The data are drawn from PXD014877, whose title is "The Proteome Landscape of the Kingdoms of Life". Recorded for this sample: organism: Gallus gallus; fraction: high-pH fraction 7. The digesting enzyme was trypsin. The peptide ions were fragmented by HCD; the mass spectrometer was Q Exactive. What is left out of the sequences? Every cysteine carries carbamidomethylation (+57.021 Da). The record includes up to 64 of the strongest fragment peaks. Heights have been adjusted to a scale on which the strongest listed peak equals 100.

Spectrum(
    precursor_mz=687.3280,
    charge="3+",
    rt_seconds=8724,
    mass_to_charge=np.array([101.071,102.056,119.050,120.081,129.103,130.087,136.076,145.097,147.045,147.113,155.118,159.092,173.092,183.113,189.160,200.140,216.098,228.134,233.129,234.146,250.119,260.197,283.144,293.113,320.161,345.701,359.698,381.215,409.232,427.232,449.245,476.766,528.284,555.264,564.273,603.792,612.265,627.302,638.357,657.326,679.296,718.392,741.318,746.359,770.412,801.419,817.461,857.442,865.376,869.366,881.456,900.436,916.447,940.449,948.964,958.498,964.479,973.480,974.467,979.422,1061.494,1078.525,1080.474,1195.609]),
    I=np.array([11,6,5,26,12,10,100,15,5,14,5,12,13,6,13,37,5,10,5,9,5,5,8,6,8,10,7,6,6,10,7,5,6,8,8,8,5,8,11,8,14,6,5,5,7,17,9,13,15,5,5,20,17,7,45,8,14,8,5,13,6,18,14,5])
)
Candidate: TAFYEEQINYYNTYIK - 99%
Chemical formula: C97H134N20O30 | Monoisotopic mass: 2058.9575 Da | Explained intensity: 40% | Bonds covered: 11 of 15 | Protein's organism: Gallus gallus | Order not fixed by the main ion series: T1-A2, Y4-E5, N12-Y14
Interpreted peaks:
136.076	Y immonium
120.081	F immonium
1078.525	y_8
801.419	y_6
145.097	a_2
964.479	y_7
147.113	y_1
173.092	b_2
129.103	y_1-H2O
101.071	Q immonium
638.357	y_5
130.087	y_1-NH3
320.161	b_3
1061.494	y_8-NH3
102.056	E immonium
741.318	b_6
612.265	b_5
869.366	b_7
260.197	y_2